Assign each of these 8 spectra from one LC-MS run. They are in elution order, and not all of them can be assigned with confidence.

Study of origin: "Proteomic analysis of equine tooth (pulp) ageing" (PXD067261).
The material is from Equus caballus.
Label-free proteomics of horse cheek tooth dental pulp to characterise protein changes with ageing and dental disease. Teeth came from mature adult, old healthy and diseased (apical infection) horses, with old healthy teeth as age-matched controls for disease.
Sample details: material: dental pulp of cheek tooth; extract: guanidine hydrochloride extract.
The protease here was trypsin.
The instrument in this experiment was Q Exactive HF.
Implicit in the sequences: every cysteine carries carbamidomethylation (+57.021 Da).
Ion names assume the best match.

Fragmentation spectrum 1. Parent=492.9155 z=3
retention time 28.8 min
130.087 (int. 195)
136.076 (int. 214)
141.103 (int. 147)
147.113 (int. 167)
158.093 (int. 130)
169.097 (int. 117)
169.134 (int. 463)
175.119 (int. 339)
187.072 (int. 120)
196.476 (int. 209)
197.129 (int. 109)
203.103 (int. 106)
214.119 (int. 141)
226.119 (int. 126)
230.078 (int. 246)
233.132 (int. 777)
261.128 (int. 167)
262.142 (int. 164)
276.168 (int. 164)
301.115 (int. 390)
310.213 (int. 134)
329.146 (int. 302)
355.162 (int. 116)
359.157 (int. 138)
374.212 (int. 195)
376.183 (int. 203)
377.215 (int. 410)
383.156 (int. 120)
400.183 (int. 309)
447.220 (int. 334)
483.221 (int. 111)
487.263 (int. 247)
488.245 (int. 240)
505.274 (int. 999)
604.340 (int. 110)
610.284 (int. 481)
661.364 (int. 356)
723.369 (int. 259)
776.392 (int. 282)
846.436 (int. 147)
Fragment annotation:
y1-NH3 158.093
y1 175.119
int DA 187.072
int TT 203.103
b2 214.119
int ND 230.078
y2 276.168
int NDA 301.115
b3 329.146
y3 377.215
b4-NH3 383.156
b4 400.183
y4-H2O 487.263
y4-NH3 488.245
y4 505.274
y5 604.340
y6 661.364
y7 776.392
Possible peptides:
* VNDAVTTDGVQTTR [very high]
Cleavages seen: 10 of 13

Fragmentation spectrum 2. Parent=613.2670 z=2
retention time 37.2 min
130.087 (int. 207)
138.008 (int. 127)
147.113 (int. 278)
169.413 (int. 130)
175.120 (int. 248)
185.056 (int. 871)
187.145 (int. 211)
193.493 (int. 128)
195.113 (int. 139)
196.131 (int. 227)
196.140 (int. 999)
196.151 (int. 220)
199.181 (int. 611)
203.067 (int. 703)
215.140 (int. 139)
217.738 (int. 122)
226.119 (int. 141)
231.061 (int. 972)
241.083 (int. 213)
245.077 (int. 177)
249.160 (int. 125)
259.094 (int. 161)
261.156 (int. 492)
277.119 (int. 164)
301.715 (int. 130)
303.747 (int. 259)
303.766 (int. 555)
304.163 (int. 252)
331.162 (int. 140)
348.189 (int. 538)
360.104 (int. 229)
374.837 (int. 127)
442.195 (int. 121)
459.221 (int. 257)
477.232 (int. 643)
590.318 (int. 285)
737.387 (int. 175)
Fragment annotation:
y1-NH3 130.087
y1 147.113
a2 203.067
b2 231.061
int EE-H2O 241.083
int DE 245.077
int EE 259.094
y2 261.156
int EF 277.119
y3-NH3 331.162
y3 348.189
b3 360.104
y4-H2O 459.221
y4 477.232
y5 590.318
y6 737.387
Possible peptides:
* DDEEFIESNK [very high]
Cleavages seen: 8 of 9
Protein's organism: Equus caballus

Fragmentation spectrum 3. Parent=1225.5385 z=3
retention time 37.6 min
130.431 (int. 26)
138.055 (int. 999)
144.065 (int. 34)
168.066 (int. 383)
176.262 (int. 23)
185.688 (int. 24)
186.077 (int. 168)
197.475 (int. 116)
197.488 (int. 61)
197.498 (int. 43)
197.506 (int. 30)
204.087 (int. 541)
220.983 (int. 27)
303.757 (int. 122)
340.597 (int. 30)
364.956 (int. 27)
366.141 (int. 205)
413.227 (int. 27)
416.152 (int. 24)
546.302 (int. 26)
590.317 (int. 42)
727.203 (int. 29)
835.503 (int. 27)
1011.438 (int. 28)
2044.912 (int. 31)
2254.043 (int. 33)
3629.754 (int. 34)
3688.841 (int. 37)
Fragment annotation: no ion series assigned
Possible peptides: not identified

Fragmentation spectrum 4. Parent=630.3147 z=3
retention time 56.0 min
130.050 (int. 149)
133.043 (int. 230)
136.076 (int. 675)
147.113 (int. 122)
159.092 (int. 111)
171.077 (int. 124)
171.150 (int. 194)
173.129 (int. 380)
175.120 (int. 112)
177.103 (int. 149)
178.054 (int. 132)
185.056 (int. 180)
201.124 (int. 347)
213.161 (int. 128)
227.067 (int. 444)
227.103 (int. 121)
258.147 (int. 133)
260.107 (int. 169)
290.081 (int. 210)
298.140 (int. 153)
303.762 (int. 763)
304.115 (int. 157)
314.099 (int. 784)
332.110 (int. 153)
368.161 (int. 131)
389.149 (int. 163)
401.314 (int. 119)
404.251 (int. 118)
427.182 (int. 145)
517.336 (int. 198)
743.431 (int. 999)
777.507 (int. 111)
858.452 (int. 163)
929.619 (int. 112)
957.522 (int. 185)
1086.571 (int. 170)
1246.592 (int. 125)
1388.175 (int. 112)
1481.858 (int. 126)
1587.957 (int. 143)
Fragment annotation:
b1 130.050
immonium C(cam) 133.043
y1 147.113
int SL-CO 173.129
int SL 201.124
int LV 213.161
b2-H2O 227.067
int PE 227.103
y2-H2O 258.147
int VC 260.107
int CE 290.081
a3 304.115
b3-H2O 314.099
b3 332.110
int VCE 389.149
y3 404.251
b4-H2O 427.182
y4 517.336
y6 743.431
y7 858.452
y8 957.522
y9 1086.571
y10 1246.592
Possible peptides:
* [Acetyl]-SDSLVVCEVDPELKEK [very high]
Cleavages seen: 10 of 15
Protein's organism: Equus caballus

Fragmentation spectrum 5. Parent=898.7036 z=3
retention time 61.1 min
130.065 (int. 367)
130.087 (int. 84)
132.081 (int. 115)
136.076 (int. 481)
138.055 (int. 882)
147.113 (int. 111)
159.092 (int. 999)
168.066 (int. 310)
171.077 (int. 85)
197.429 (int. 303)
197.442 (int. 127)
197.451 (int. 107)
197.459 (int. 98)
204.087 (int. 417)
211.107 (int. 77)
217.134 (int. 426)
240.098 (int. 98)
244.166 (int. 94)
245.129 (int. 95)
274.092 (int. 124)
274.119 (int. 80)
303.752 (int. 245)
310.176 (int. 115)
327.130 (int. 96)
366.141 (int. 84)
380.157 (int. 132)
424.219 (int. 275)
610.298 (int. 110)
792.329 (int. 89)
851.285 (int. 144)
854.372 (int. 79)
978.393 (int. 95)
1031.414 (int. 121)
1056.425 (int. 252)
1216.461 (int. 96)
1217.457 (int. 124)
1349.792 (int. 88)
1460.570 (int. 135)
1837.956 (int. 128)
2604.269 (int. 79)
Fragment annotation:
y1-NH3 130.087
immonium Y 136.076
y1 147.113
immonium W 159.092
b2-NH3 240.098
y2 310.176
b3-NH3 327.130
y3 424.219
y4 610.298
y6 854.372
b9-NH3 1031.414
y8 1056.425
y9 1216.461
y9 isotope 1217.457
y11 1460.570
Possible peptides:
* QQSACKETDWPFCSDEDWNYK [high]
Cleavages seen: 8 of 20
Protein's organism: Equus caballus

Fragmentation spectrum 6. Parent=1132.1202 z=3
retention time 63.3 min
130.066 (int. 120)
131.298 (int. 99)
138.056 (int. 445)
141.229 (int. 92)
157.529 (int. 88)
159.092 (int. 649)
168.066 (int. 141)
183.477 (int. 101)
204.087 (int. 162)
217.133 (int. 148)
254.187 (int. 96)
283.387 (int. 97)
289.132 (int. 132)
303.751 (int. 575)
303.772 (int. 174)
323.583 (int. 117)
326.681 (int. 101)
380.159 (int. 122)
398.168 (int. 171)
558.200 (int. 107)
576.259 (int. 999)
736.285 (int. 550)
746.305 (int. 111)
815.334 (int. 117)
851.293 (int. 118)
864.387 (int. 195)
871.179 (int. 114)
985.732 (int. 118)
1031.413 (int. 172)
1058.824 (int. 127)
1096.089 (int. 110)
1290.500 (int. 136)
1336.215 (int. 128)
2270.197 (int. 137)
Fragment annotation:
immonium W 159.092
int CK 289.132
b4-H2O 380.159
b4 398.168
b5 558.200
y5 576.259
y6 736.285
b7 815.334
y7 864.387
b9 1031.413
y20++ 1290.500
Possible peptides:
* [Gln->pyro-Glu]-QQSACKETDWPFCSDEDWNYKCPSGCR [high]
Cleavages seen: 7 of 26
Protein's organism: Equus caballus

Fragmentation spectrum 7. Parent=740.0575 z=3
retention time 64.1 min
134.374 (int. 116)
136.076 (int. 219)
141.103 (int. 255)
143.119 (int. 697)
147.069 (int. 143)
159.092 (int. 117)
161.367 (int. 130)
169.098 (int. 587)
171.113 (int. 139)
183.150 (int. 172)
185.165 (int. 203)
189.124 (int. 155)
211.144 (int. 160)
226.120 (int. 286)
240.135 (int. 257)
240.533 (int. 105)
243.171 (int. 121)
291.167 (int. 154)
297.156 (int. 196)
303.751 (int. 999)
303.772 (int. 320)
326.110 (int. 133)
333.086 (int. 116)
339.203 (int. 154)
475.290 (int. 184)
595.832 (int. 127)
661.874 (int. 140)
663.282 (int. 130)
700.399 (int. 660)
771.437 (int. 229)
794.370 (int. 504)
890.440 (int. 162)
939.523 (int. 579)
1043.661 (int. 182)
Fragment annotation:
int PAA 240.135
y3 291.167
int APQ 297.156
int PLQ 339.203
y5 475.290
y7 700.399
y8 771.437
b8 794.370
y10 939.523
Possible peptides:
* GPDPQEGLPLQFPAAPQALGSK [high]
Cleavages seen: 6 of 21
Protein's organism: Equus caballus

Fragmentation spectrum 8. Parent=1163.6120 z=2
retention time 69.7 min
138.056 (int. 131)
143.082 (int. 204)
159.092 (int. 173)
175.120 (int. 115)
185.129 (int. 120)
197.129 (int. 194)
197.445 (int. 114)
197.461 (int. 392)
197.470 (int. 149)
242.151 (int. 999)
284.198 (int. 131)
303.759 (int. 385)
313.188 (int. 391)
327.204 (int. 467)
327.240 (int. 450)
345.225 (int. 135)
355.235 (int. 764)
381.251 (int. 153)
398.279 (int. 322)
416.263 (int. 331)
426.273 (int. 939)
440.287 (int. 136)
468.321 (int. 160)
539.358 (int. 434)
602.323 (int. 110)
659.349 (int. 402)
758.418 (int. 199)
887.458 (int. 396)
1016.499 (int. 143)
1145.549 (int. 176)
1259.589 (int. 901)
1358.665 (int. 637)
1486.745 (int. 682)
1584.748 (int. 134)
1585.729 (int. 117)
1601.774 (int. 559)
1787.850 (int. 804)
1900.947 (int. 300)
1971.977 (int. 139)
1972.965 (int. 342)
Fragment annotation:
b2 143.082
immonium W 159.092
y1 175.120
int LA 185.129
b3 242.151
int AVL 284.198
a4 327.240
y3 345.225
b4 355.235
a5 398.279
y4 416.263
b5 426.273
b6 539.358
y6 602.323
y7 659.349
y8 758.418
y9 887.458
y10 1016.499
y11 1145.549
y12 1259.589
y13 1358.665
y14 1486.745
y15-NH3 1584.748
y15 1601.774
y16 1787.850
y17 1900.947
y18 1971.977
Possible peptides:
* AAVLALWDKVNEEEVGGEALGR [very high]
Cleavages seen: 18 of 21
Protein's organism: Equus caballus